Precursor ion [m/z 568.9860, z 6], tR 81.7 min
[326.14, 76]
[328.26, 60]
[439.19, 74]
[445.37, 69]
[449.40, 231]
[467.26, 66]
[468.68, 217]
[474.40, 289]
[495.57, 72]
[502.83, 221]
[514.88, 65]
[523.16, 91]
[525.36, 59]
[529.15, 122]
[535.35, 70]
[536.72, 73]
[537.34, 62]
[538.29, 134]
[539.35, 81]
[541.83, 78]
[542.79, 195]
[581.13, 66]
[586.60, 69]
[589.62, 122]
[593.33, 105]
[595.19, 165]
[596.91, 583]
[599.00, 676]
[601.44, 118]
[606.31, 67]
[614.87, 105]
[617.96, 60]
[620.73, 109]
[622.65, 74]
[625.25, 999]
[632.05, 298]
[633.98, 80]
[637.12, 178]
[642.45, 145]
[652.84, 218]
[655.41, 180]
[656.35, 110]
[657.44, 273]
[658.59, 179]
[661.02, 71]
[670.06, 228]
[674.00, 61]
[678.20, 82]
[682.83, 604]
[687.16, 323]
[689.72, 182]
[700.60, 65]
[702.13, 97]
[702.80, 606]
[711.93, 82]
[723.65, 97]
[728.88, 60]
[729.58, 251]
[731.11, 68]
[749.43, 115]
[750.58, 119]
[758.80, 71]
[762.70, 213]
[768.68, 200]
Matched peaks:
467.26 b4-H2O
599.00 b16^3+
655.41 y6
Sequence: DLKKFETLNVSGKVPHVLPLKSHADPFAHIA
How sure: probable, 90%
Next best: nothing close
Mods: none
Monoisotopic mass: 3407.8718 Da
Intensity explained: 8%
Backbone bonds with an ion: 2 of 30
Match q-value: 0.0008
Species: Schizosaccharomyces pombe

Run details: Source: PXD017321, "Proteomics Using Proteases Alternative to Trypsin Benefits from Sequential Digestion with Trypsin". Organism: Schizosaccharomyces pombe OY26. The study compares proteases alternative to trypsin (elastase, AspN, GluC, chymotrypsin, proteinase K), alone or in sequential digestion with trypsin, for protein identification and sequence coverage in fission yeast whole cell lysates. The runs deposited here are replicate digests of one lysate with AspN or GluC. Experimental condition: strain: oy26; material: whole cell lysate; extract: in-gel digest with AspN. Peptides were generated by digestion with Asp-N. Setup: LTQ Orbitrap Elite, CID. Fragment masses are of low resolution, good to about 0.5 m/z.